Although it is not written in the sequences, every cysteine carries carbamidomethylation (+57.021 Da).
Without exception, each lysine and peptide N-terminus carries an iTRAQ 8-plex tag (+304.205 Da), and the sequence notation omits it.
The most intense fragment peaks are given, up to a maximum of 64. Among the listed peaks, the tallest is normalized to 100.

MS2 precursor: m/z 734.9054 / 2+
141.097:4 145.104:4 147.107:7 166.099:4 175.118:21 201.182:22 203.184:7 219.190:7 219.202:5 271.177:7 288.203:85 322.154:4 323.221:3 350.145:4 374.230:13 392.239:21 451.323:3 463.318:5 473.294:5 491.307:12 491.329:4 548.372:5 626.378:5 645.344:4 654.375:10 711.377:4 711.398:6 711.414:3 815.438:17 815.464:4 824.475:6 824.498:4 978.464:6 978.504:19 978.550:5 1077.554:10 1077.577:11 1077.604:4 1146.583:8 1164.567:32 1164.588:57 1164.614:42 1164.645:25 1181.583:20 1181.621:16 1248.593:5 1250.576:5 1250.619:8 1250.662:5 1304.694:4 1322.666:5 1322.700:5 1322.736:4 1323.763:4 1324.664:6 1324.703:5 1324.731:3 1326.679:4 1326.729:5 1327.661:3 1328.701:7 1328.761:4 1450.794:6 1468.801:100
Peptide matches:
1. SVYGLQNDIR (99%)
Formula: C57[13C]7H105N18[15N]O20; Precursor error: -1.8 ppm; Intensity explained: 53%; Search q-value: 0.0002; Protein: Regulator of G protein signaling 7 (RGS7, A0ABI7WNJ2); Neutral mass: 1467.796 Da
Annotated peaks:
175.118: y1
271.177: y2-17
288.203: y2
392.239: b1
463.318: a2
473.294: b2-18
491.307: b2
626.378: a3
645.344: y5
654.375: b3
711.398: b4
815.438: y7
824.475: b5
978.504: y8
1077.577: y9
1164.588: b8-17
1181.621: b8
1468.801: prec

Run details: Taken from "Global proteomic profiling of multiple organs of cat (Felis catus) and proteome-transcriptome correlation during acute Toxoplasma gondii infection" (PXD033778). The sample was prepared from Felis catus. Sample details: time: 7 days post-infection. Digestion of the proteins employed trypsin. MS instrument: TripleTOF 5600.